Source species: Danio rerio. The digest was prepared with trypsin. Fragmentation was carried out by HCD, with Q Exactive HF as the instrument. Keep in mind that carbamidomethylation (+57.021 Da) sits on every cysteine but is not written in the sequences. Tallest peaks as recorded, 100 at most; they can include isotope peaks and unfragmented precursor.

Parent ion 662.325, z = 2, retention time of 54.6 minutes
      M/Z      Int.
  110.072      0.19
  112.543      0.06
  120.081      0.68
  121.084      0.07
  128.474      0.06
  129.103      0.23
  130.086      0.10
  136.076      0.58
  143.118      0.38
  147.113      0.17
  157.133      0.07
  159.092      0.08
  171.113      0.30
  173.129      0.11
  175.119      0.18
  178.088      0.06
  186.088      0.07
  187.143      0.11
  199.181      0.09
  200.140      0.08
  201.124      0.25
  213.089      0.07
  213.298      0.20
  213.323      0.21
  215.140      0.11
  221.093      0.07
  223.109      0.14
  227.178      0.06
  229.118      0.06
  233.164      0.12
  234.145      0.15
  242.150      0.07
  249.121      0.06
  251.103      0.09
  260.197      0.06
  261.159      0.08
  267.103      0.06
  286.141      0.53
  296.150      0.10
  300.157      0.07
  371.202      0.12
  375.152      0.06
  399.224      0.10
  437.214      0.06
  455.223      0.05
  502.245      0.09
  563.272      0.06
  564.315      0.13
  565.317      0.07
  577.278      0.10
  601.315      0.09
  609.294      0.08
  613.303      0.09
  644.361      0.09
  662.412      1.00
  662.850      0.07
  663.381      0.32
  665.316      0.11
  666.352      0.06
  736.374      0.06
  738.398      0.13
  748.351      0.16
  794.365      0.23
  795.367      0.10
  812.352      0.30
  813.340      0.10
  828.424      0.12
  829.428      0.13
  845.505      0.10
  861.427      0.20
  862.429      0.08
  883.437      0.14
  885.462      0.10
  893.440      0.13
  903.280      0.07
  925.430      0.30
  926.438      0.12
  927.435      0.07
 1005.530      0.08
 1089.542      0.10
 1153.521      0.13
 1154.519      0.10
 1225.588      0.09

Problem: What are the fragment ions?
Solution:
  147.113 y1 +K
  234.145 y2 +S
  371.202 y3 +H
  502.245 y4 +M
  665.316 y5 +Y
  812.352 y6 +M(+15.99)
  925.430 y7 +L
  1153.521 y9 +DL
  577.278 y9++
  171.113 b2 +VA
  286.141 b3 +D
  399.224 b4 +L
  129.103 y1-H2O
  130.086 y1-NH3
  748.351 y6-CH4SO
  861.427 y7-CH4SO
  1089.542 y9-CH4SO
  143.118 a2
  300.157 internal-ADL
  110.072 Imm-H
  136.076 Imm-Y
  862.429 y7-CH4SO isotope
  926.438 y7 isotope
  927.435 y7 2nd isotope
  1154.519 y9 isotope

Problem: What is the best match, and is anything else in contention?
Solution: VADLLM(+15.99)YMHSK (very high)

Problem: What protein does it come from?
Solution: Glyceraldehyde-3-phosphate dehydrogenase 2 (gapdh-2, Q5MJ86), residues 324 to 334.